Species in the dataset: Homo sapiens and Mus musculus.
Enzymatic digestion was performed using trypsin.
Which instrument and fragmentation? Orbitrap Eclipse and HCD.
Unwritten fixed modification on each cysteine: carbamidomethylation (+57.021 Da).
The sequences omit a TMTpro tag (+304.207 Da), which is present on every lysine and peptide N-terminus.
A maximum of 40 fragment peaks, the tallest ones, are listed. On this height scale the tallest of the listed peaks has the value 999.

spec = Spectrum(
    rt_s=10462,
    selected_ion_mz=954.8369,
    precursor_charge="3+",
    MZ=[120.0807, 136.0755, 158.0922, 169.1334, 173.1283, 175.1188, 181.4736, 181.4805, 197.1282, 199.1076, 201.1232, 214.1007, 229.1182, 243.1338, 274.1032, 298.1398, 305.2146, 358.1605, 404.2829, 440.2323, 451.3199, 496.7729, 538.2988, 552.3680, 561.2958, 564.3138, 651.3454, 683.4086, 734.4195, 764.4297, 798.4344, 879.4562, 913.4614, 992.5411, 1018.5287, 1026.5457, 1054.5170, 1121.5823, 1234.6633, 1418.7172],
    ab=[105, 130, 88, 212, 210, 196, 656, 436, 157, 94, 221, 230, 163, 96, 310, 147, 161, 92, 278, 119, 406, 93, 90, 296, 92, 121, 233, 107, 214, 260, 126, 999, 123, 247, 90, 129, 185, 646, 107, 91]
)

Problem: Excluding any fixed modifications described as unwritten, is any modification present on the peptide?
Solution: Negative.

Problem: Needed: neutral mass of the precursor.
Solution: (m/z − 1.00728) × 3 = 2861.489 Da.

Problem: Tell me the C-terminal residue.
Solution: That is lysine (K).

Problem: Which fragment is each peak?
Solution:
y(1) +K: 451.3199
y(2) +T: 552.3680
y(3) +M: 683.4086
y(4) +D: 798.4344
y(5) +D: 913.4614
y(6) +L: 1026.5457
b(1) +V: 404.2829
b(2) +C: 564.3138
b(3) +S: 651.3454
b(4) +I: 764.4297
b(5) +D: 879.4562
b(6) +L: 992.5411
b(7) +E: 1121.5823
b(8) +I: 1234.6633
b(10)-H2O: 1418.7172
int SI-CO: 173.1283
int SI: 201.1232
int ID: 229.1182
int LE: 243.1338
int DLE: 358.1605
tag ion: 305.2146

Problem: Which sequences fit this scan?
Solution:
#1 VCSIDLEIDSLSSLLDDMTK 0.99